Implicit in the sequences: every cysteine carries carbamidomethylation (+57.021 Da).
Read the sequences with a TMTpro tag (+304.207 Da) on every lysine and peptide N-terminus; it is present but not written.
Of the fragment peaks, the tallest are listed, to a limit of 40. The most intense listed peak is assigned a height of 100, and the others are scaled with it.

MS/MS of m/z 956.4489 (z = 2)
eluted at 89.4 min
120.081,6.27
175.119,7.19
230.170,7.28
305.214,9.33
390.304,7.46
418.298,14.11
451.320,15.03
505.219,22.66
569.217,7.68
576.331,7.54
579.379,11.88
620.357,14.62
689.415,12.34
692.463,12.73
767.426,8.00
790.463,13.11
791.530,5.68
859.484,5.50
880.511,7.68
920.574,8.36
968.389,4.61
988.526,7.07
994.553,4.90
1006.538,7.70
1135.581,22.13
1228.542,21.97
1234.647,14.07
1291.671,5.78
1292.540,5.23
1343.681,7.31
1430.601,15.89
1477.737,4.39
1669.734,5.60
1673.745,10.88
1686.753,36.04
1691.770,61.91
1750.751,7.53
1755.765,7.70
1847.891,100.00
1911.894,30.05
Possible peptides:
* ISDFLNSFDM[Oxidation]SCR	99%
Elemental formula: C75[13C]7H127N19[15N]2O27S2 | Theoretical neutral mass: 1910.8827 Da | Cleavages seen: 7 of 12 | Order not fixed by the main ion series: S2-D3, S7-D9, M10-C12
Peak annotations: 175.119 y1 +R; 569.217 y4 +M[Oxidation]SC; 1292.540 y10; 418.298 b1 +I; 620.357 b3 +SD; 767.426 b4 +F; 880.511 b5 +L; 994.553 b6 +N; 1343.681 b9 +SFD; 505.219 y4-CH4SO; 968.389 y8-CH4SO; 1228.542 y10-CH4SO; 1430.601 y12-CH4SO; 390.304 a1; 1911.894 precursor; 120.081 F immonium; 305.214 whole tag
Looks chimeric with: EAALTSEEVGADLEQVEVLQK/3 at m/z 956.19, with 451.320 y1; 576.331 b3; 579.379 y2; 689.415 b4; 692.463 y3; 790.463 b5; 791.530 y4; 920.574 y5; 1006.538 b7; 1135.581 b8; 1234.647 b9; 1291.671 b10; 1477.737 b12

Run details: This sample is of Rattus norvegicus origin. The sample: material: hippocampus; time: young adult (8 weeks old at start); tmt mix: ethanol gavage and water gavage rats; fraction: 14. The sample was digested using trypsin. MS instrument: Q Exactive HF.